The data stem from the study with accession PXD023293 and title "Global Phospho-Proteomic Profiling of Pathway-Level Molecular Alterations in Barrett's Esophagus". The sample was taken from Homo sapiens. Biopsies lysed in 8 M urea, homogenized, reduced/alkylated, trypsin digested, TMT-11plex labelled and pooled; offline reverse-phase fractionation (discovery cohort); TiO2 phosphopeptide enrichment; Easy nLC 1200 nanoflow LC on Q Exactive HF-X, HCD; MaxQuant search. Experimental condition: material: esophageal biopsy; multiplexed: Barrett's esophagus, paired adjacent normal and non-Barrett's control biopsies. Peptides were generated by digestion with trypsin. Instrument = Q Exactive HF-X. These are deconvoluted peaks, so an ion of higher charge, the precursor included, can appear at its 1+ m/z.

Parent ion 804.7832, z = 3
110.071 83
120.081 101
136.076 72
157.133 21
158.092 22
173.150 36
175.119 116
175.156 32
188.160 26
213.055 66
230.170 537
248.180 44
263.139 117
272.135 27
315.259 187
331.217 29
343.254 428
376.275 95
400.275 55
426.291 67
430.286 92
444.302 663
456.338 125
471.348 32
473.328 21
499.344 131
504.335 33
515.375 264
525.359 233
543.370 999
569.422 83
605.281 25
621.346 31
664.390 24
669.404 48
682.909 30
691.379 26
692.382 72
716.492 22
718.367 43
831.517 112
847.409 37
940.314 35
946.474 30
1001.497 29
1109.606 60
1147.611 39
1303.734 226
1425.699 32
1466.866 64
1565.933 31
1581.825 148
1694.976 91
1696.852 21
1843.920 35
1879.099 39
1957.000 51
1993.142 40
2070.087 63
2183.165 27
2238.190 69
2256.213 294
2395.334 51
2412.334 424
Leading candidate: [TMT6plex]-LLLFDYDK[TMT6plex]VELANMNR
Certainty: very strong, 99%
Modified residues: a TMT 6/10/11-plex tag on the N-terminus and a TMT 6/10/11-plex tag on K8; Chemical formula: C104[13C]8H180N24[15N]2O30S; Monoisotopic mass: 2411.3288 Da; Mass error: -0.4 ppm; Share of listed intensity explained: 45%; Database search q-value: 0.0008; Organism: Homo sapiens; Observed mass: 2411.328 Da
Peaks accounted for: 120.081 Imm-F, 136.076 Imm-Y, 158.092 y1-NH3, 175.119 y1, 230.170 cleaved tag, 272.135 y2-NH3, 315.259 a1, 343.254 b1, 456.338 b2, 569.422 b3, 605.281 y5, 716.492 b4, 718.367 y6, 831.517 b5, 847.409 y7, 946.474 y8, 1109.606 b7, 1303.734 y9, 1466.866 b8, 1565.933 b9, 1581.825 y11, 1694.976 b10, 1696.852 y12, 1843.920 y13, 1879.099 b12, 1957.000 y14, 1993.142 b13, 2070.087 y15, 2412.334 parent